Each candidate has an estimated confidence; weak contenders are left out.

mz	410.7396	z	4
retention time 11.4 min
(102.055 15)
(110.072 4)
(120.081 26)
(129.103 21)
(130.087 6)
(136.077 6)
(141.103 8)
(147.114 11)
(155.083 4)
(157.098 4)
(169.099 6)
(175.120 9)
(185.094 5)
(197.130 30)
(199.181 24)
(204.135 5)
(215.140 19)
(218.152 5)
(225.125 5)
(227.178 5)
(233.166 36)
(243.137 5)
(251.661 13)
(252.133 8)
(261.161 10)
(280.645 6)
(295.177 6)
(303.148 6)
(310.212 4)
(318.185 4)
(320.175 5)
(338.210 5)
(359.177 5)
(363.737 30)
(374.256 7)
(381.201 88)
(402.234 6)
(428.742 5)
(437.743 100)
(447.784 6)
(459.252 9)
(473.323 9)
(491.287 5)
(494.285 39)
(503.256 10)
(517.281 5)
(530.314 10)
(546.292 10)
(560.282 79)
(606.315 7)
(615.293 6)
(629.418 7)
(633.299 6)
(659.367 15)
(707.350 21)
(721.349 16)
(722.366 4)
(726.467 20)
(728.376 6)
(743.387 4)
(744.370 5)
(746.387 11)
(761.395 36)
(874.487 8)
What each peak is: 102.055 imm E | 129.103 y1-H2O | 130.087 y1-NH3 | 136.077 imm Y | 147.114 y1 | 303.148 b2-NH3 | 320.175 b2 | 363.737 y7++ | 374.256 y3 | 447.784 y9++ | 473.323 y4 | 530.314 b4 | 629.418 y6 | 659.367 b5 | 726.467 y7 | 728.376 b6-H2O | 746.387 b6
Best candidate: YRPIESPAPGVVARK
Confidence: 0.99
Not ruled out: none found
Elemental formula: C74H122N22O20 | Calculated monoisotopic mass: 1638.9206 Da | Share of listed intensity explained: 21% | Cleavages seen: 9 of 14 | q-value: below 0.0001 | Source protein: ATP synthase subunit alpha (atpA, A0A8S0W1Q7)

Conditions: organism=Acididesulfobacillus acetoxydans. Recorded for this sample: strain: DSM 29876; material: cells; medium: anoxic basal medium with glycerol and yeast extract; time: mid-exponential phase; treatment: nitrate as electron acceptor (20 mM nitrate). Cleaved with trypsin. Precursors were fragmented using HCD; instrument: Orbitrap Exploris 480.